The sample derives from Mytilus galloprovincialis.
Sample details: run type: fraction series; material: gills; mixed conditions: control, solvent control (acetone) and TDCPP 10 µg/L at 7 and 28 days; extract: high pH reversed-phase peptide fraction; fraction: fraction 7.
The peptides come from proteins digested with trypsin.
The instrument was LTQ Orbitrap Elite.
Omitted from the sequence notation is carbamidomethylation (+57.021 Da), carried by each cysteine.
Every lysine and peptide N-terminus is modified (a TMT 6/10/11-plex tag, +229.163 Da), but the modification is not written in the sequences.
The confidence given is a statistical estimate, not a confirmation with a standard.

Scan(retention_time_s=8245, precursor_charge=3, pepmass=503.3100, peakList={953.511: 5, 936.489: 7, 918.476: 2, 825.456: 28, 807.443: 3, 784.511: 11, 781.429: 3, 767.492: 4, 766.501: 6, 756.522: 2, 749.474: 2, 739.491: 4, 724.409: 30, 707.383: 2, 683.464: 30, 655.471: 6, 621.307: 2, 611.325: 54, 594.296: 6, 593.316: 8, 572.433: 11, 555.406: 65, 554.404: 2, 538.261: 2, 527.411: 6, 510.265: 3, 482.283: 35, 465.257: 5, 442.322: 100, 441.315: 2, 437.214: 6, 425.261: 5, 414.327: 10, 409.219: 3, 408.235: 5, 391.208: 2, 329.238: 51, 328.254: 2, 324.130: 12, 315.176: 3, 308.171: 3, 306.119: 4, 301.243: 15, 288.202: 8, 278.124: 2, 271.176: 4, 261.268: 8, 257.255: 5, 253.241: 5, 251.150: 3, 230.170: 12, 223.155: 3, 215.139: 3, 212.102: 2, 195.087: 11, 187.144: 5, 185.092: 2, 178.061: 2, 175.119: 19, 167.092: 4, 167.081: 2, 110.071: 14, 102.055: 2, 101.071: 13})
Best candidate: VILQTLEGHLR
P(correct): 0.99
Modifications: only the fixed ones
Elemental formula: C65[13C]4H119N18[15N]O18
Error: -0.2 ppm
Intensity explained: 90%
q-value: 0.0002
Peak assignments: b2+ (442.32) | b3+ (555.41) | y5+ (611.33) | b1+ (329.24) | y4+ (482.28) | b4+ (683.46) | y6+ (724.41) | y7+ (825.46) | y1+ (175.12) | a1+ (301.24) | Imm-H (110.07) | Imm-Q (101.07) | whole tag (230.17) | int(EGH) (324.13) | b5+ (784.51) | int(GH) (195.09) | a2+ (414.33) | y2+ (288.20) | y5-H2O+ (593.32) | y8-NH3+ (936.49) | y5-NH3+ (594.30) | int(LEGH) (437.21) | b5-H2O+ (766.50) | a4+ (655.47) | a3+ (527.41) | y3+ (425.26) | int(TL-CO) (187.14) | y3-NH3+ (408.24) | y4-NH3+ (465.26) | y8+ (953.51) | int(EGH-H2O) (306.12) | int(GH-CO) (167.09) | b5-NH3+ (767.49) | y2-NH3+ (271.18) | int(HL) (251.15) | int(GHL) (308.17) | int(HL-CO) (223.16) | int(TL) (215.14) | y7-H2O+ (807.44) | a5+ (756.52) | y6-NH3+ (707.38) | Imm-E (102.06)